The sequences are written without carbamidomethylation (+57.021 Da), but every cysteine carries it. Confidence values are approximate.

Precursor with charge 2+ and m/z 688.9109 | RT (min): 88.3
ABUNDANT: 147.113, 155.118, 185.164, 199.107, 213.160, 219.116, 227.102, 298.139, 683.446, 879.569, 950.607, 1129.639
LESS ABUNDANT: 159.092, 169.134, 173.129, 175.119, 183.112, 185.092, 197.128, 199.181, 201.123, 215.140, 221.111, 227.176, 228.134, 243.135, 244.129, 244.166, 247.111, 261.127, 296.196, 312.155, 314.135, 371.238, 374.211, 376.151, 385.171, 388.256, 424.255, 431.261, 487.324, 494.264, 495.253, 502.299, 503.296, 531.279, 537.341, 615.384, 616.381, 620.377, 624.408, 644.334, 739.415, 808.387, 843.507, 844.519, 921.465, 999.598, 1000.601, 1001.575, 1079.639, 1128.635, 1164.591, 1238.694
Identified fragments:
147.113: y1
173.129: a2
183.112: b2-H2O
201.123: b2
296.196: internal VPV
298.139: internal PEA
314.135: internal SPE
385.171: internal SPEA
388.256: y3
424.255: internal PVVQ
487.324: y4
494.264: internal PEAPV
537.341: internal PVVQI
620.377: internal PVPVVQ
683.446: y6
879.569: y8
950.607: y9
1079.639: y10
Proposed sequence: ISPEAPVPVVQIK
Confidence in the match: 0.99
PTMs: none
Chemical formula: C64H109N15O18
Theoretical neutral mass: 1375.8075 Da
Precursor error: -0.2 ppm
Cleavages seen: 8 of 12
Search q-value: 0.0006
Residues whose order the peaks leave open: I1-S2, P6-V7, P8-V9, Q11-I12
Likely also present: M(ox)VEGVNILANAVK [z=2] - b2 247.111, b3 376.151, y4 431.261, y5 502.299, y6 615.384

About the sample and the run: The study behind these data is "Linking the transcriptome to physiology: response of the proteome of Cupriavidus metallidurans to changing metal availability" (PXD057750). Derived from Cupriavidus metallidurans CH34. Sample conditions: medium: Tris-buffered mineral salt medium with sodium gluconate. The peptides result from digestion with trypsin. Mass spectrometer: Orbitrap Exploris 480. Fragmentation method: HCD.